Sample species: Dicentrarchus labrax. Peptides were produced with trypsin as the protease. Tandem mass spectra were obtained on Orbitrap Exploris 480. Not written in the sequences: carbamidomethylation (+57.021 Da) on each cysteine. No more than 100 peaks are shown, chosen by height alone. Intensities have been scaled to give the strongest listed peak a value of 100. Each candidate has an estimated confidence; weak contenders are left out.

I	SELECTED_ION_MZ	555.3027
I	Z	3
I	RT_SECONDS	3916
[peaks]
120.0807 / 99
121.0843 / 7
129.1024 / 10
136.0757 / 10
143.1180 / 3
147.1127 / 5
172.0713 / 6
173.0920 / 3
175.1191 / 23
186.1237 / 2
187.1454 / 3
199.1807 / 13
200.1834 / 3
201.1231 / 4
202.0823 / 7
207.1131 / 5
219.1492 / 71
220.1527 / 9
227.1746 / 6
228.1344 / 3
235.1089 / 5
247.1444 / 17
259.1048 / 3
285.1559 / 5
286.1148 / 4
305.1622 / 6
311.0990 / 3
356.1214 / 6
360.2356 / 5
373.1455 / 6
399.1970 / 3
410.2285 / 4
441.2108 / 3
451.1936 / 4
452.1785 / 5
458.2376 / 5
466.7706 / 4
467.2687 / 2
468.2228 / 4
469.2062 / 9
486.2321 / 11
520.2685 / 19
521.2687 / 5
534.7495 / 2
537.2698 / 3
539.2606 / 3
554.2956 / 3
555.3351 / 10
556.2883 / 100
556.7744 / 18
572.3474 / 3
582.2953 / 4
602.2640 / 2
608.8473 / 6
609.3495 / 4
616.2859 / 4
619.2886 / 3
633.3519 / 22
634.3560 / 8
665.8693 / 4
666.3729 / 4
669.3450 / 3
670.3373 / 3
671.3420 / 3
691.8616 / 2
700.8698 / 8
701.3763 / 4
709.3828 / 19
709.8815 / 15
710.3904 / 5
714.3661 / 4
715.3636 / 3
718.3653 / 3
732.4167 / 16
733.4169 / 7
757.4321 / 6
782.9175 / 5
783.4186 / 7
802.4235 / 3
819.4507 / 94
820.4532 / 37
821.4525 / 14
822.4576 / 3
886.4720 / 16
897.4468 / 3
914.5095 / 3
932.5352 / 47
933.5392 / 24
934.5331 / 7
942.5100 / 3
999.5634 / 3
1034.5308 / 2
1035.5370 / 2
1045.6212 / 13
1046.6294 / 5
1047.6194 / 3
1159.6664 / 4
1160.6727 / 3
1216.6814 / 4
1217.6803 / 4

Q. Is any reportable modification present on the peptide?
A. Nope.

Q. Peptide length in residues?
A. The peptide is 15 residues long.

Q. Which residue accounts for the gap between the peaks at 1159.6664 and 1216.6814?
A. A difference of 57.0150 is observed; it matches glycine (G), residue mass 57.0215.

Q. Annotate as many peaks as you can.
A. y_1 +R 175.1191 | y_3 +GK 360.2356 | y_4 +C 520.2685 | y_5 +L 633.3519 | y_6 +V 732.4167 | y_7 +S 819.4507 | y_7++ 410.2285 | y_8 +I 932.5352 | y_8++ 466.7706 | y_9 +L 1045.6212 | y_10 +N 1159.6664 | y_11 +G 1216.6814 | y_11++ 608.8473 | y_12++ +N 665.8693 | y_13++ +S 709.3828 | y_14++ +F 782.9175 | b_2 +VF 247.1444 | b_6 619.2886 | y_7-NH3 802.4235 | y_13-NH3++ 700.8698 | b_6-NH3 602.2640 | b_7-H2O 714.3661 | a_2 219.1492 | NG internal 172.0713 | GK internal 186.1237 | LI-CO internal 199.1807 | IS internal 201.1231 | SN internal 202.0823 | FS-CO internal 207.1131 | LI internal 227.1746 | NL internal 228.1344 | FS internal 235.1089 | SNG internal 259.1048 | GNL internal 285.1559 | NGN internal 286.1148 | SNGN internal 373.1455 | NGNL internal 399.1970 | imm(F) 120.0807 | imm(F) 13C 121.0843 | LI-CO internal 13C 200.1834 | a_2 13C 220.1527 | y_8++ 13C 467.2687 | y_4 13C 521.2687 | y_11++ 13C 609.3495 | y_5 13C 634.3560 | y_12++ 13C 666.3729 | y_13-NH3++ 13C 701.3763 | y_13++ 13C 709.8815 | b_7-H2O 13C 715.3636 | y_6 13C 733.4169 | y_14++ 13C 783.4186 | y_7 13C 820.4532 | y_7 13C2 821.4525 | y_7 13C3 822.4576 | y_8 13C 933.5392 | y_9 13C 1046.6294 | y_10 13C 1160.6727 | y_11 13C 1217.6803

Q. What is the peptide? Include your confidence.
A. VFSNGNLISVLCGKR (99%)

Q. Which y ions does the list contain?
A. y1, y3, y4, y5, y6, y7, y8, y9, y10, y11, y12, y13 and y14.